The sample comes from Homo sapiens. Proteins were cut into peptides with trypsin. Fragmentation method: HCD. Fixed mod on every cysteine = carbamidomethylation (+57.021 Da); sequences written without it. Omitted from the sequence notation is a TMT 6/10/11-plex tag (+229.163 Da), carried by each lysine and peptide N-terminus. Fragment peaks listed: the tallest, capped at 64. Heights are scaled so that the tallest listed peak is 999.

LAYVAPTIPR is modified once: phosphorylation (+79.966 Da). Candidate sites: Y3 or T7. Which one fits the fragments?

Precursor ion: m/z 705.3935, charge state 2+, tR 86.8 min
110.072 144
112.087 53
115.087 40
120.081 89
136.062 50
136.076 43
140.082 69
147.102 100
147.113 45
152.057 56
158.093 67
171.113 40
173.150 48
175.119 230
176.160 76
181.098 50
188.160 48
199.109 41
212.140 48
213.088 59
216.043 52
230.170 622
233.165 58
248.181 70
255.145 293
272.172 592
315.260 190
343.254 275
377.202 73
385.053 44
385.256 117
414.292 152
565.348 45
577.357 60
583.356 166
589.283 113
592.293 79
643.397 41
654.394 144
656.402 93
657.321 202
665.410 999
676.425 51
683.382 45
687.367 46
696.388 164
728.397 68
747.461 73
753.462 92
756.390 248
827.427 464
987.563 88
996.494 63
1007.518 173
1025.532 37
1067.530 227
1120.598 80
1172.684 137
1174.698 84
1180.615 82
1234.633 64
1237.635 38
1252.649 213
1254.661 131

Evidence: b3 at 657.321, b4 at 756.390 and b5 at 827.427. Fits Y3. Does not fit T7. The modification is located at Y3, i.e. LAY[+79.9663]VAPTIPR.

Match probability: 0.99
Explained peaks: 112.087: imm R-17, 136.076: imm Y, 158.093: y1-17, 171.113: internal VA, 175.119: y1, 181.098: internal PT-18, 199.109: internal PT, 216.043: imm Y(ph), 230.170: intact tag, 255.145: y2-17, 272.172: y2, 315.260: a1, 343.254: b1, 385.256: y3, 414.292: b2, 565.348: y5-18, 583.356: y5, 654.394: y6, 656.402: prec-98^2+, 657.321: b3, 696.388: prec-18^2+, 728.397: a4, 753.462: y7, 756.390: b4, 827.427: b5, 996.494: y8, 1007.518: b7-18, 1025.532: b7, 1067.530: y9, 1120.598: b8-18